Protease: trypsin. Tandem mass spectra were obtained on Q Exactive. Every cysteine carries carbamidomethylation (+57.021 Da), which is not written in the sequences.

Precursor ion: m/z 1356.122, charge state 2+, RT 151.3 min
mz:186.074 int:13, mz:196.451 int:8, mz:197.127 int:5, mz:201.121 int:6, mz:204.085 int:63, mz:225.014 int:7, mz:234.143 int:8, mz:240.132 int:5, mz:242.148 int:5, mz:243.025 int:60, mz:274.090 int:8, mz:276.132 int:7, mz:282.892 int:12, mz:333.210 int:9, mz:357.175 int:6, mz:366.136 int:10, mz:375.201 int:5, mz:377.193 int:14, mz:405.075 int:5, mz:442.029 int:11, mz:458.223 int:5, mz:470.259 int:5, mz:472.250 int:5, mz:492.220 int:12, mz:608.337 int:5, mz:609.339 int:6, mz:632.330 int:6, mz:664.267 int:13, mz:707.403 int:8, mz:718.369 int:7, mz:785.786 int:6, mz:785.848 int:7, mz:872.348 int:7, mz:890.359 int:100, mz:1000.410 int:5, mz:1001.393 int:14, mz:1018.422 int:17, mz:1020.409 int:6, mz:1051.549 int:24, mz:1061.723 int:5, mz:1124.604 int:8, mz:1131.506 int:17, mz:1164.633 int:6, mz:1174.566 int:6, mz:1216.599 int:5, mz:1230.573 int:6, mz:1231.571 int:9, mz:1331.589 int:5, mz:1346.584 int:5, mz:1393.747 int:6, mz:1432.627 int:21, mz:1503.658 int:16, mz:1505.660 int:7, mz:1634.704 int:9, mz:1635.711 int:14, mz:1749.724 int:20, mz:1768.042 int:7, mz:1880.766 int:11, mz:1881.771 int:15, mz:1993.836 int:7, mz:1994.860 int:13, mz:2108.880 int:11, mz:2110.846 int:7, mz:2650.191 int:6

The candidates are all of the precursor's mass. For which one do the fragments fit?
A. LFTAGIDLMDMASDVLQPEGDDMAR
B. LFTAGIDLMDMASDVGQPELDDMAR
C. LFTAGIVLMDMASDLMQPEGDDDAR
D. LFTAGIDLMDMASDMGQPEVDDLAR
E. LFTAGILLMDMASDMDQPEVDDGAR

A, sequence LFTAGIDLMDMASDVLQPEGDDMAR.

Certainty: 0.99
What each peak is: 242.15 [int(LQ)] | 357.18 [int(AGID)] | 377.19 [y3] | 472.25 [b5-H2O] | 492.22 [y4] | 664.27 [y6] | 718.37 [b7] | 872.35 [y8-H2O] | 890.36 [y8] | 1000.41 [y9-H2O] | 1001.39 [y9-NH3] | 1018.42 [y9] | 1131.51 [y10] | 1230.57 [y11] | 1231.57 [y11 13C] | 1432.63 [y13] | 1503.66 [y14] | 1634.70 [y15] | 1635.71 [y15 13C] | 1749.72 [y16] | 1880.77 [y17] | 1881.77 [y17 13C] | 1993.84 [y18] | 2108.88 [y19]